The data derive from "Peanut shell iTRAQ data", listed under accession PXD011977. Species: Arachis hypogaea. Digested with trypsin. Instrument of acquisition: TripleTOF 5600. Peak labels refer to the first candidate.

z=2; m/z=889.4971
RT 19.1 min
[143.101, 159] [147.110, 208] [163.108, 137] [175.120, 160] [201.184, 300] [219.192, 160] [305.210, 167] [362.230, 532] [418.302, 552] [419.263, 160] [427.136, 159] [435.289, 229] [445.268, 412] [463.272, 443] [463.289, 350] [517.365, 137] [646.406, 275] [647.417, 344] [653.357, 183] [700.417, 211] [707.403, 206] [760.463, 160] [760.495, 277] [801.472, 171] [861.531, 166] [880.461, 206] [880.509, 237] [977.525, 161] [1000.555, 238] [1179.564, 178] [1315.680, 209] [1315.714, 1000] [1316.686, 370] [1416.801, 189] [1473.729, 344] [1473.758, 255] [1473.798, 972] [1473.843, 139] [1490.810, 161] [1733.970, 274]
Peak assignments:
- 175.12: y1 +R
- 700.42: y7
- 801.47: y8 +T
- 1000.56: y10 +AQ
- 1315.71: y13 +PFA
- 362.23: b1 +[iTRAQ8plex]-G
- 463.29: b2 +T
- 707.40: b4 +PF
- 977.53: b7 +AAQ
- 1490.81: b13
- 445.27: b2-18
- 1473.76: b13-17
- 435.29: a2
- 880.51: p-18(2+)
Likeliest peptide: [iTRAQ8plex]-GTPFAAQTAAGNVIR
Estimated confidence: 99%
Modifications: an iTRAQ 8-plex tag on the N-terminus
Chemical formula: C71[13C]7H128N23[15N]O23
Calculated monoisotopic mass: 1776.9789 Da
Precursor error: +0.4 ppm
Cleavages seen: 8 of 14
Neutral mass: 1776.980 Da